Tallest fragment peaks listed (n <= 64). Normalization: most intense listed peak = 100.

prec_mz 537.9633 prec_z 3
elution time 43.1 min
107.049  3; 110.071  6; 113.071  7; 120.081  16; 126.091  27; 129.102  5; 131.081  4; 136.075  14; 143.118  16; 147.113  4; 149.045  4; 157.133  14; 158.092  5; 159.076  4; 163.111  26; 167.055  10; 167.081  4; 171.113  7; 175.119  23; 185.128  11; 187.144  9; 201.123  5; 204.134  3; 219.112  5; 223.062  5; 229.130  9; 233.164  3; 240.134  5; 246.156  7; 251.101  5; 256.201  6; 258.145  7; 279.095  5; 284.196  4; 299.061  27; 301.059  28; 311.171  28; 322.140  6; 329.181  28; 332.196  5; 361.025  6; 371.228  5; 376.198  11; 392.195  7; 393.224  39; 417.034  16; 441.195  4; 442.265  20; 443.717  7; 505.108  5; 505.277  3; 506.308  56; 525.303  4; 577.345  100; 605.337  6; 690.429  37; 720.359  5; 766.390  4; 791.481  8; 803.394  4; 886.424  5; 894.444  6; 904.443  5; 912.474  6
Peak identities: y1+ +R = 175.119; y2+ +A = 246.156; y3+ +F = 393.224; y4+ +I = 506.308; y5+ +A = 577.345; y6+ +L = 690.429; y7+ +T = 791.481; b2+ +AS = 159.076; b3+ +K[Acetyl] = 329.181; b4+ +I = 442.265; b6+ +YD = 720.359; y1-NH3+ = 158.092; y2-NH3+ = 229.130; y3-NH3+ = 376.198; b3-H2O+ = 311.171; b7-H2O+ = 803.394; b8-H2O+ = 904.443; a2+ = 131.081; int(LA-CO) = 157.133; int(LA) = 185.128; int(FA) = 219.112; int(SK[Acetyl]-H2O) = 240.134; int(YD-CO) = 251.101; int(K[Acetyl]I-CO) = 256.201; int(SK[Acetyl]) = 258.145; int(YD) = 279.095; int(K[Acetyl]I) = 284.196; int(AIF) = 332.196; int(SK[Acetyl]I) = 371.228; imm(F) = 120.081; imm(K(ac)-NH3) = 126.091; imm(Y) = 136.075; imm(K(ac)) = 143.118
Best match: ASK[Acetyl]IYDTTLAIFAR
Est. probability: 99%
Chemical formula: C74H118N18O22; Theoretical neutral mass: 1610.8668 Da; Precursor error: +0.8 ppm; Explained intensity: 69%; Cleavages seen: 11 of 13; Observed mass: 1610.868 Da; Order not fixed by the main ion series: A1-S2, Y5-D6

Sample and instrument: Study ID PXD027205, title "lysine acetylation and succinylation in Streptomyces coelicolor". Species of origin: Streptomyces coelicolor. Mycelium from TSB with 50 mM glucose was lysed in urea buffer with deacetylase inhibitors, TCA-precipitated and trypsin-digested. Acetyl- or succinyl-lysine peptides were enriched with antibody beads and run by nanoLC-MS/MS, data-dependent top 20, on a Q Exactive Orbitrap. Recorded for this sample: strain: M145; material: mycelium cells; medium: TSB with 50 mM glucose; time: log phase, 2 days. For digestion, trypsin was used. Fragmentation was carried out by HCD, with Q Exactive HF-X as the instrument.